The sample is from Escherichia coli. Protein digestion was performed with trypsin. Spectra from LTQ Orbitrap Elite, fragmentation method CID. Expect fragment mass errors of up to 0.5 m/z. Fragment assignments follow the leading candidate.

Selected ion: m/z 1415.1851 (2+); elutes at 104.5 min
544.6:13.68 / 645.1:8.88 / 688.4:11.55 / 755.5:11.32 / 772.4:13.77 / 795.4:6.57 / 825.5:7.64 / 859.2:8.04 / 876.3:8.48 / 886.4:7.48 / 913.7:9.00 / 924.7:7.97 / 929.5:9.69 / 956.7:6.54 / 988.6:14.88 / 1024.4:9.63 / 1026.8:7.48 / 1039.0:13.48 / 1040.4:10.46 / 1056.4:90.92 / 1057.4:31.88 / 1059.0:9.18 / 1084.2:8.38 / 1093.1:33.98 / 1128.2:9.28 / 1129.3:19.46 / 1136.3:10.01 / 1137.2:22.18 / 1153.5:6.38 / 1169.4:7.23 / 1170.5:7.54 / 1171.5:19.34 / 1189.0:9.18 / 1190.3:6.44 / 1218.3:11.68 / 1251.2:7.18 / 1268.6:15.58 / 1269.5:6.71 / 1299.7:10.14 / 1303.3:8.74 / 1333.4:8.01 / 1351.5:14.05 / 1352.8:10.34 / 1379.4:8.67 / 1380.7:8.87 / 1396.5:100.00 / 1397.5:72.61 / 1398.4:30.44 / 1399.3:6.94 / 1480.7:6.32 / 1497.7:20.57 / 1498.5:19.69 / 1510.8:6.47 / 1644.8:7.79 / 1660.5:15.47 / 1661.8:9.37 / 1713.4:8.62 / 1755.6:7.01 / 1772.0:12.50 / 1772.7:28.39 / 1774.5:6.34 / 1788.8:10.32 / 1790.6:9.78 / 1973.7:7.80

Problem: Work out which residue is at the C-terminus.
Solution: Lysine, i.e. K.

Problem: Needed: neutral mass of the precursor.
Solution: The calculation (m/z − 1.00728) × 2 returns 2828.356 Da.

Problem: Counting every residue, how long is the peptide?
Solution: 24 amino acid residues.

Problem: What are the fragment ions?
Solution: y8 at 1056.4, y9 +D at 1171.5, y10 +Q at 1299.7, y11 +P at 1396.5, y12 +T at 1497.7, y13 +Y at 1660.5, y14 +Q at 1788.8, y16 +GQ at 1973.7, y18 2+ +PN at 1093.1, y19 2+ +S at 1136.3, y20 2+ +Y at 1218.3, y22 2+ +GI at 1303.3, b6 at 645.1, b11 at 1169.4, y9-H2O at 1153.5, y11-NH3 at 1379.4, y12-NH3 at 1480.7, b10-NH3 at 1024.4, b16-H2O at 1755.6, y8 M+1 at 1057.4, y11 M+1 at 1397.5, y12 M+1 at 1498.5

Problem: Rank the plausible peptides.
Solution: (pyro)-QIGIYSPNGQQYTPQDREQVAYYK
Est. probability: 0.99

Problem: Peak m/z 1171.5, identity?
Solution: At m/z 1171.5 the ion is y9, which denotes the last 9 residues (DREQVAYYK), charge 1+.

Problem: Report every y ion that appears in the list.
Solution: y8, y9, y10, y11, y12, y13, y14, y16, y18, y19, y20 and y22.